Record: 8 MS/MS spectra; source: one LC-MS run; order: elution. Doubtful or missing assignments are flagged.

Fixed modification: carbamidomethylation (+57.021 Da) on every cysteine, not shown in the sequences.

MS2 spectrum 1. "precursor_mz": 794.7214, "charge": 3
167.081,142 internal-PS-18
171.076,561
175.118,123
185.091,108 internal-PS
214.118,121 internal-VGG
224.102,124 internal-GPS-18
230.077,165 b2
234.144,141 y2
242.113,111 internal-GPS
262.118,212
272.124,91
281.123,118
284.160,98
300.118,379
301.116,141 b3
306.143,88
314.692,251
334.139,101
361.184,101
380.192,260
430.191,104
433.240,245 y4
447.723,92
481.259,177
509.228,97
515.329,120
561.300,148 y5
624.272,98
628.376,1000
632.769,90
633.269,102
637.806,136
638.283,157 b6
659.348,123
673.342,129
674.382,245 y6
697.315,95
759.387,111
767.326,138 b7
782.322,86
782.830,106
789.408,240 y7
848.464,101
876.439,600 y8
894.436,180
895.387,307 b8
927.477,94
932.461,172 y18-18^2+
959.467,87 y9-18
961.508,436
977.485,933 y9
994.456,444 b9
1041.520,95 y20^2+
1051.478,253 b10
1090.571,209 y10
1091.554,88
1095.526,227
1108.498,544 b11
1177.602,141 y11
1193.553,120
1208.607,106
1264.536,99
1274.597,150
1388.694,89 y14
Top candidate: NN[+0.9840]ATVHEQVGGPSLTSDLQAQSK - 50%; or N[+0.9840]NATVHEQVGGPSLTSDLQAQSK - 50%
These differ only in where the modification sits.

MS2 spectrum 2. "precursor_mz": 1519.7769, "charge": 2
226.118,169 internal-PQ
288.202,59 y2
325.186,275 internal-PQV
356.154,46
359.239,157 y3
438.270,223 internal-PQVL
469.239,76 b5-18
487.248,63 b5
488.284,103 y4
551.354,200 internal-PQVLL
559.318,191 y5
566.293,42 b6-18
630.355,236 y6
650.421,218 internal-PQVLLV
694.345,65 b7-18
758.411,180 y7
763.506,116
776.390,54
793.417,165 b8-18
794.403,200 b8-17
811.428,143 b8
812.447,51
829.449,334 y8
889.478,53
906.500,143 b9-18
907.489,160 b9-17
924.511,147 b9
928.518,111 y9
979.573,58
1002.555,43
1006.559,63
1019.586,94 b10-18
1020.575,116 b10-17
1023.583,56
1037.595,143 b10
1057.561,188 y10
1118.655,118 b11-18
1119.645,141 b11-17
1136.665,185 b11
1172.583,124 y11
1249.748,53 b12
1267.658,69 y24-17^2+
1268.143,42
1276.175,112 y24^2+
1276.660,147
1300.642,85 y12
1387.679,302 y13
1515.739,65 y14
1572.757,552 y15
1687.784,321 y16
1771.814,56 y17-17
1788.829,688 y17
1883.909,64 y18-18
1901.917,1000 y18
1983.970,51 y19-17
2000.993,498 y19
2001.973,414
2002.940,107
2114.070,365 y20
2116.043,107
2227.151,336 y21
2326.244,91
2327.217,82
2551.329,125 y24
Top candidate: INTGTPQVLLVLTDGQSQDEVAQAAEALR isolated at M+1 - 90%
Mods: none | Theoretical neutral mass: 3036.5728 Da | Matched intensity: 86% | Order not fixed by the main ion series: I1-T5, P6-V8, L28-R29

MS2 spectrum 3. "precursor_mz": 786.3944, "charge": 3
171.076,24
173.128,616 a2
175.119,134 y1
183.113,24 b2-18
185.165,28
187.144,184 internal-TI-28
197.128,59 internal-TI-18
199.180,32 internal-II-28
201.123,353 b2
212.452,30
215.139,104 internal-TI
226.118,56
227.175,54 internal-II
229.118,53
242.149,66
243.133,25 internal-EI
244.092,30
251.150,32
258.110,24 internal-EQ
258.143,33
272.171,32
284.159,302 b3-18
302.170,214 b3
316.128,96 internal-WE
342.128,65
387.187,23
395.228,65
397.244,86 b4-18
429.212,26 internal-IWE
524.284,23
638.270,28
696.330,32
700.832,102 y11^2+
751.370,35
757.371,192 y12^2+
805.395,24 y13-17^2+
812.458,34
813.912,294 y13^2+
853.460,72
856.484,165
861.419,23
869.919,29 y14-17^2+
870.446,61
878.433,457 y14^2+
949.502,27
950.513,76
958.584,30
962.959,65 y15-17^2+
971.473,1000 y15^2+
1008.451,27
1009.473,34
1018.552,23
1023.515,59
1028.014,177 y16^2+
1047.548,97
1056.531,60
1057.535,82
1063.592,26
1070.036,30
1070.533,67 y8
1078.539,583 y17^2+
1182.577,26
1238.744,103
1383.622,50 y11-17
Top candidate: TVTIWEIINSEYFTAEQRR isolated at M+1 - 90%
Mods: none | Theoretical neutral mass: 2355.1859 Da | Matched intensity: 76% | Order not fixed by the main ion series: T1-V2, N9-E11, Y12-R18

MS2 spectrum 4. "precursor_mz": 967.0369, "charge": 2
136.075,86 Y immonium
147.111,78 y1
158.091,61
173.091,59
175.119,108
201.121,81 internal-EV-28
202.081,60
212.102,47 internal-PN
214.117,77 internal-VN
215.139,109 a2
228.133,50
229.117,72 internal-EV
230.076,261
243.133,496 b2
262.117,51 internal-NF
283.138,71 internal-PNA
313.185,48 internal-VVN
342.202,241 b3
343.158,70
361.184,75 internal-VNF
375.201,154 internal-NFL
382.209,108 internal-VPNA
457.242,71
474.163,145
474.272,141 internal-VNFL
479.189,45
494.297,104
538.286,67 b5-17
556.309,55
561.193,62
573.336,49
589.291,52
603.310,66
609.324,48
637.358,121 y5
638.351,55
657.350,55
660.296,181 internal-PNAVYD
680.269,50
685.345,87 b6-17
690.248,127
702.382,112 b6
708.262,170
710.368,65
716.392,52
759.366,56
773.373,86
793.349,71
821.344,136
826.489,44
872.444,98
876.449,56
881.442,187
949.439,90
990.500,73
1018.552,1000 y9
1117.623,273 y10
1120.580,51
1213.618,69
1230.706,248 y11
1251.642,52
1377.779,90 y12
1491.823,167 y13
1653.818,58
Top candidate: IEVVNFLVPNAVYDIVK isolated at M+1 - 85%
Mods: none | Theoretical neutral mass: 1931.0768 Da | Matched intensity: 58% | Order not fixed by the main ion series: I1-E2, P9-V12, Y13-V16

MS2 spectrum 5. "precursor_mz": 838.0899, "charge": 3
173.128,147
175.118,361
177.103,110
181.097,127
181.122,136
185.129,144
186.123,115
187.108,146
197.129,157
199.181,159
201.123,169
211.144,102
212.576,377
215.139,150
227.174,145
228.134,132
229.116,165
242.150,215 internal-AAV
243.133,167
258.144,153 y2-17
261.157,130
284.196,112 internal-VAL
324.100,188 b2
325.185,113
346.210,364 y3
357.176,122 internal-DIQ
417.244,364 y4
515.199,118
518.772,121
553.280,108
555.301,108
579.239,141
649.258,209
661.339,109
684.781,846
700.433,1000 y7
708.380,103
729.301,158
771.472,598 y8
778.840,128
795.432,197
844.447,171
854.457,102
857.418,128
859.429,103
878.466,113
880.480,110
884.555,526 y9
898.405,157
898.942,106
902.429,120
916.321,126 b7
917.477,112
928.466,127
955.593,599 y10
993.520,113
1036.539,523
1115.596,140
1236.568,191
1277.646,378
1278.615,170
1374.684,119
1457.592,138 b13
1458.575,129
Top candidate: YCTFNDDIQGTAAVALAGLLAAQK isolated at M+1 - 90%
Mods: only the fixed ones | Theoretical neutral mass: 2510.2475 Da | Matched intensity: 34% | Order not fixed by the main ion series: Y1-C2, T3-D7, I8-A13, G18-L20, A22-K24

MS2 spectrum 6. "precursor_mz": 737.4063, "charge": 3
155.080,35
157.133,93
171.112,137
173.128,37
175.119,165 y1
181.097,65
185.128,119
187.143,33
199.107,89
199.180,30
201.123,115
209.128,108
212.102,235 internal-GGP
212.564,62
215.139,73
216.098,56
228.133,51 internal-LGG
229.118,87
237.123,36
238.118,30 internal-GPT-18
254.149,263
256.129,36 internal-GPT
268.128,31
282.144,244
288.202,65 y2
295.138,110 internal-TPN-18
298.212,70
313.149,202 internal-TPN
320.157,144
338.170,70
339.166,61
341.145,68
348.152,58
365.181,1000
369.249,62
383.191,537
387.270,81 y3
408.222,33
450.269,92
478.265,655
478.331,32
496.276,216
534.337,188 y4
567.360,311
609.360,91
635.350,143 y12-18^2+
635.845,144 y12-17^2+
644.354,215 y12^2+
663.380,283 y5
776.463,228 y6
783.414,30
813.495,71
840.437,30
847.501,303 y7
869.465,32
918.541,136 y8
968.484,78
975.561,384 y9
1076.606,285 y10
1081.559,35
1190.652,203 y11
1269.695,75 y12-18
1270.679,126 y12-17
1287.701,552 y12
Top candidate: [+42.0106]-QLTLLGGPTPNTGAALEFVLR - 99%
Mods: acetylation on the N-terminus | Theoretical neutral mass: 2209.2107 Da | Matched intensity: 44% | Order not fixed by the main ion series: Q1-T9

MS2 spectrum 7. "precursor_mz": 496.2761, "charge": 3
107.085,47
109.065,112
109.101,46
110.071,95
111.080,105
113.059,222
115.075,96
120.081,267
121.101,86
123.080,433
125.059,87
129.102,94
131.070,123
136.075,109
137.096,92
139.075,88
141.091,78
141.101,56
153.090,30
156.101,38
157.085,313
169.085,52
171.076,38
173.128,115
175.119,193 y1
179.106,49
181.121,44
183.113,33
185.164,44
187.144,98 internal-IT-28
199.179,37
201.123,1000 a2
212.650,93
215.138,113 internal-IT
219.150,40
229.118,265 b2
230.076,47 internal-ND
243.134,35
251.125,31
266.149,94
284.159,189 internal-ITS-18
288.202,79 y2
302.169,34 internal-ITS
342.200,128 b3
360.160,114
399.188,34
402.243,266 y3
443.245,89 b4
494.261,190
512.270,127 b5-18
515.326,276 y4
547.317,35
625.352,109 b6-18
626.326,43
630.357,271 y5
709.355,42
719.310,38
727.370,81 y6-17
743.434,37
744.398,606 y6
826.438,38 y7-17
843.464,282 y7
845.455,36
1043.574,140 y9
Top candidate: DIITSIVNDLNIR isolated at M+1 - 90%
Mods: none | Theoretical neutral mass: 1484.8199 Da | Matched intensity: 53% | Order not fixed by the main ion series: D1-I2, S5-I6

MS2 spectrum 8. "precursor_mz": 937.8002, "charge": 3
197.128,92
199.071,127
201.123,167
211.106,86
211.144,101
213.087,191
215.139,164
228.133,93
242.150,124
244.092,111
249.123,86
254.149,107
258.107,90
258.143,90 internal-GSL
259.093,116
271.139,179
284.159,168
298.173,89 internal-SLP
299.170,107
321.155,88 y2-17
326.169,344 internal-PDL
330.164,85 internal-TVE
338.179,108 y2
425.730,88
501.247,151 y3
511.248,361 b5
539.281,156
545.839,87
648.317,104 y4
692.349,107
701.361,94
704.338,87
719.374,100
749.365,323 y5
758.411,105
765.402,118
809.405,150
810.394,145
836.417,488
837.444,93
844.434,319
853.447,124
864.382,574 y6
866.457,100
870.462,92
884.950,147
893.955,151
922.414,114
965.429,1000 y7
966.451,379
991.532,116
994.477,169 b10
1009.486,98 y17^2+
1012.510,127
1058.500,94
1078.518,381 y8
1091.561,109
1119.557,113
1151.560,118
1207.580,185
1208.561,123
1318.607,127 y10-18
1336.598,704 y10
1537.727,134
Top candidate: GQPDLPEGSLPIATVEELTDTFYYR - 90%
Mods: none | Theoretical neutral mass: 2810.3651 Da | Matched intensity: 43% | Order not fixed by the main ion series: G1-L5, P6-G8, S9-L10, P11-V15, Y24-R25

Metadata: Sample species: Homo sapiens. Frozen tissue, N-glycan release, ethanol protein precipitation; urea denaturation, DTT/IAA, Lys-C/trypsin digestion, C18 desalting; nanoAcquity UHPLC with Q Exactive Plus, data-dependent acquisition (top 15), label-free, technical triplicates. Recorded for this sample: material: lung tissue; clinical group: lung adenocarcinoma tumor; method: nanoLC-MS/MS, Q Exactive Plus, data-dependent, label-free. Proteins were digested with trypsin. The spectra were recorded with HCD fragmentation.